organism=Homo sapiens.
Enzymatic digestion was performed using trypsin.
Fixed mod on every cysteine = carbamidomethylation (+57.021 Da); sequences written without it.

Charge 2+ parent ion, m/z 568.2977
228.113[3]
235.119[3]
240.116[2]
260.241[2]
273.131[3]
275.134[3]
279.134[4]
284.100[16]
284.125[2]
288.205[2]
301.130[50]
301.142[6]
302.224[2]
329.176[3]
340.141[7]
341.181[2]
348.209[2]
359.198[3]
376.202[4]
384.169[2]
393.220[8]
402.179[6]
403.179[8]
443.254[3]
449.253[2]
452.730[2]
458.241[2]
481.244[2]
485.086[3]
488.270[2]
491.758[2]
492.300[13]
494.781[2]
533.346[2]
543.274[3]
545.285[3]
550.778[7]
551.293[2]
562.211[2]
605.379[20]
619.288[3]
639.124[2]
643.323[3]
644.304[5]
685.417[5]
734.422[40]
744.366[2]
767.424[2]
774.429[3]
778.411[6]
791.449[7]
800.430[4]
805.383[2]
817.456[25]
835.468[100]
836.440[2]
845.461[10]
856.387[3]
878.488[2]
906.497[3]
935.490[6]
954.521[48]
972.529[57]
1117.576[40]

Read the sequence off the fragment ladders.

Precursor m/z = 568.2977, charge = 2+, neutral mass = 1134.581 Da.

y series (read from the C-terminus; start 19.018, water plus a proton):
y(n) 393.220: +374.202 = an unresolved gap
y(n) 492.300: +99.080 = V
y(n) 605.379: +113.079 = L/I
y(n) 734.422: +129.043 = E
y(n) 835.468: +101.046 = T
y(n) 972.529: +137.061 = H
From the last y ion up to MH+: 163.06 = Y

b-ion ladder, read starting at the N-terminus, from a single proton (1.007):
b2 301.130: +300.123 = a gap that may be H + Y, or N + W (this step gives no order)
b3 402.179: +101.049 = T
b5 644.304: +242.125 = a gap that may be E + L/I, or K + N (this step gives no order)

The steps fix YHTELV{374.202}, where a mass stands for residues that they leave open. L stands for leucine or isoleucine, which have the same mass.

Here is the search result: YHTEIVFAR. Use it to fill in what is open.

FAR weighs 374.207, for the gap of 374.202.
Its calculated mass is 1134.582 Da, and the precursor gives 1134.581.

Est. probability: 0.99
Marked peaks: 393.22: y3, 492.30: y4, 605.38: y5, 734.42: y6, 835.47: y7, 972.53: y8, 301.13: b2, 402.18: b3, 644.30: b5, 481.24: b8++, 376.20: y3-NH3, 359.20: y6-NH3++, 817.46: y7-H2O, 954.52: y8-H2O, 384.17: b3-H2O, 443.25: internal TEIV